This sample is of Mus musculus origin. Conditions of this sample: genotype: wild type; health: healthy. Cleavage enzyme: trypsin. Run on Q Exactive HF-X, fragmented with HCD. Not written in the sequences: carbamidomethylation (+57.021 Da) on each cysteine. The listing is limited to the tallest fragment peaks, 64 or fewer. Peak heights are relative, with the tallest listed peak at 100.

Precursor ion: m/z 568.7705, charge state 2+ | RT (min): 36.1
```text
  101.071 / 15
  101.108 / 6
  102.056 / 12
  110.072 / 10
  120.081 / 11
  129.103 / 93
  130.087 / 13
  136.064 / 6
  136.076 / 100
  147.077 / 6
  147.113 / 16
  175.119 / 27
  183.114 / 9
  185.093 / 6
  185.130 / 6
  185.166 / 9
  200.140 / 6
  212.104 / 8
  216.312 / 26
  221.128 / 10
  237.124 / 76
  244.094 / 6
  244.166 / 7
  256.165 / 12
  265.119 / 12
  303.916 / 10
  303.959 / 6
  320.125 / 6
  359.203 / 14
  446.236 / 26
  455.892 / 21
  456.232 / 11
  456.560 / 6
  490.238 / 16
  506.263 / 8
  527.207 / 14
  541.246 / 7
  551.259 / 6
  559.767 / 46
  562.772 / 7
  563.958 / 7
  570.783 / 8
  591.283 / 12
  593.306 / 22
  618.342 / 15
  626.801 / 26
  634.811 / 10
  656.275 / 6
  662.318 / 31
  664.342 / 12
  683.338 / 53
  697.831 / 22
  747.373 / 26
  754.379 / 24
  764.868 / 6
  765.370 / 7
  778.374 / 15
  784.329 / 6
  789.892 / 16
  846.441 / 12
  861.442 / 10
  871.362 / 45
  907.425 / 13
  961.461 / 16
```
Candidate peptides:
1. QTENAFSPSR (prob. 99%)
Intensity explained: 19%
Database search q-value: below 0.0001
Species: Mus musculus
Order not fixed by the main ion series: Q1-T2, E3-N4, P8-S9
Matched peaks:
101.07: a1
102.06: imm(E)
120.08: imm(F)
175.12: y1
212.10: b2-18
359.20: y3
446.24: y4
527.21: b5-17
559.77: prec-18^2
593.31: y5
664.34: y6
907.43: y8
Probably co-isolated: KALAAAGYDVEKNNSR/3 at m/z 569.63, with b2 200.14, y4 490.24, y6 747.37, y7 846.44, b9 861.44